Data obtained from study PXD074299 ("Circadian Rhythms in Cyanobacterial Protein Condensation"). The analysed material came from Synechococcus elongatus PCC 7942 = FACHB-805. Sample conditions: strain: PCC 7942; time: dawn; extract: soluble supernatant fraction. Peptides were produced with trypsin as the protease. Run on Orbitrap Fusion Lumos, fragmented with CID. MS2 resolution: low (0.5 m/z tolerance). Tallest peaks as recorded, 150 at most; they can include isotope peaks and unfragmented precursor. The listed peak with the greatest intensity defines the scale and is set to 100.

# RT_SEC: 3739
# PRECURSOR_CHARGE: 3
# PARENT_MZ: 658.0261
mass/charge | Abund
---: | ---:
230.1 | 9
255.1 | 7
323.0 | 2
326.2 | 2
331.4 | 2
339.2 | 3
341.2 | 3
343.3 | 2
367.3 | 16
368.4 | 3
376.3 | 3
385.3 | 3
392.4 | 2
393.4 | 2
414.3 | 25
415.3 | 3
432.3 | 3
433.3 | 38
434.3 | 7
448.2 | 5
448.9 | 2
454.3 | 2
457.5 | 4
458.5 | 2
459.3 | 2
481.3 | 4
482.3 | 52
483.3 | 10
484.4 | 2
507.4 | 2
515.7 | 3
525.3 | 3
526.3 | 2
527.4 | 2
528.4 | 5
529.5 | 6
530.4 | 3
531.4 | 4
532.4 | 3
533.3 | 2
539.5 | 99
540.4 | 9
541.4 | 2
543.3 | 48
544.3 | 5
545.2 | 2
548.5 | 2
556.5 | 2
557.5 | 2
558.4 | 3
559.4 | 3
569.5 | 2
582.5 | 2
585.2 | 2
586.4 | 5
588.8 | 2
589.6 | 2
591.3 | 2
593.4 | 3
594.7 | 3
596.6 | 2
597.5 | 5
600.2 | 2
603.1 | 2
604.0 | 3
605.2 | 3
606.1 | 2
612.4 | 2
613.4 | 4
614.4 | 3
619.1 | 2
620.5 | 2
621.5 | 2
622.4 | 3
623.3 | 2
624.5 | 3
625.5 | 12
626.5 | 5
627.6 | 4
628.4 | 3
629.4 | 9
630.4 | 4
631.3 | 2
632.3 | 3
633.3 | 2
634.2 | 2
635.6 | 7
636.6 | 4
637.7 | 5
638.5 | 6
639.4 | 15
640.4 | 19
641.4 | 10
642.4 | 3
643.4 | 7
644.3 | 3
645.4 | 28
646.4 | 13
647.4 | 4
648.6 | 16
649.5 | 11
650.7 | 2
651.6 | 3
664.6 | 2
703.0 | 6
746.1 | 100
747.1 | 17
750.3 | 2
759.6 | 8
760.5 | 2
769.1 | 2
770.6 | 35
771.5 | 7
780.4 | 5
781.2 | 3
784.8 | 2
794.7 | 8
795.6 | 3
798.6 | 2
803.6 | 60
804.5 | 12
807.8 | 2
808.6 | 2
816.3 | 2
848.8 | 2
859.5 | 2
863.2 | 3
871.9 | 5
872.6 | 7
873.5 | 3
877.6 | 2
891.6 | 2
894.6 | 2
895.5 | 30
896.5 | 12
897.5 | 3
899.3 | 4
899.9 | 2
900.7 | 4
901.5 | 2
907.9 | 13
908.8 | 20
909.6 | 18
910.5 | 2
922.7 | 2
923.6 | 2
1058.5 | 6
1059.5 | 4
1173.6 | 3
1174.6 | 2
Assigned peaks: 339.2 is a1 | 367.3 is b1 | 368.4 is b1 isotope | 376.3 is y1 | 433.3 is y2 | 434.3 is y2 isotope | 454.3 is a2 | 482.3 is b2 | 483.3 is b2 isotope | 539.5 is y7^2+ | 639.4 is a4 | 645.4 is y4 | 646.4 is y4 isotope | 746.1 is y11^2+ | 770.6 is b11^2+ | 780.4 is b5 | 803.6 is y12^2+ | 895.5 is b6 | 896.5 is b6 isotope | 1058.5 is b7 | 1059.5 is b7 isotope
Plausible peptides:
1. (+229.16)-HN(+0.98)GQLDYLRPDGK(+229.16), probability 50%
2. (+229.16)-HNGQ(+0.98)LDYLRPDGK(+229.16), probability 20%
Observed mass: 1971.056 Da